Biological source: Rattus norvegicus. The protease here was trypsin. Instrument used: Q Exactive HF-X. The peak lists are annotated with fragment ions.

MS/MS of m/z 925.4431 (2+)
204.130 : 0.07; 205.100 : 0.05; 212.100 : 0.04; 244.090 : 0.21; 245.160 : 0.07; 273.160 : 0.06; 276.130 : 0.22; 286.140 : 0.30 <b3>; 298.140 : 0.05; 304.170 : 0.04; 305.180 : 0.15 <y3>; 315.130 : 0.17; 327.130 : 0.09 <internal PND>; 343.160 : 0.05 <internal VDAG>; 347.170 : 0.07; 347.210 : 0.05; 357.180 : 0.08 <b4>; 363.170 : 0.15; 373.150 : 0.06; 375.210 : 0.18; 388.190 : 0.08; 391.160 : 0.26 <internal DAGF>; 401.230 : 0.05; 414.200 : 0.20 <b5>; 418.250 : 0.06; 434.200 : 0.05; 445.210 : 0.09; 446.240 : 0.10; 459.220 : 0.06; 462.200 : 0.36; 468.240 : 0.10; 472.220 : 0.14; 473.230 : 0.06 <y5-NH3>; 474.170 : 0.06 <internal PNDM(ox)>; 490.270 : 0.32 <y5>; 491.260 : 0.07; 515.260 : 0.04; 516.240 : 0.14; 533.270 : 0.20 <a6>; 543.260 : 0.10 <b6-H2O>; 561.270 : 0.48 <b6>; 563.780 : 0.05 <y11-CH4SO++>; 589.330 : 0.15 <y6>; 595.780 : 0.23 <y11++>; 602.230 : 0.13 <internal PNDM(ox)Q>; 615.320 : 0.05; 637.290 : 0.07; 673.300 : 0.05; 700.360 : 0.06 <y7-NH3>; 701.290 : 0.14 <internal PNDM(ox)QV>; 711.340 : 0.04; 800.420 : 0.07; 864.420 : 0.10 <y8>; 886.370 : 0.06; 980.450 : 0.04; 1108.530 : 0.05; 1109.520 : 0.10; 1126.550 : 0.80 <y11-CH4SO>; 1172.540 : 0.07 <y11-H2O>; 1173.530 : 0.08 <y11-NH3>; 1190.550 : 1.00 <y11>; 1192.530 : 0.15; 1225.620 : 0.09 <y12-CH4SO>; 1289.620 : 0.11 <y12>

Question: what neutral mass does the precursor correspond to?
From (m/z − 1.00728) × 2 we get 1848.872 Da.

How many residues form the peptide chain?
A total of 18 residues.

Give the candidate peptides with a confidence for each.
AVDAGFVPNDM(ox)QVGQTGK
Est. probability: 95%

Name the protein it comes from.
Electron transfer flavoprotein subunit alpha, mitochondrial (Etfa, P13803), residues 251 to 268.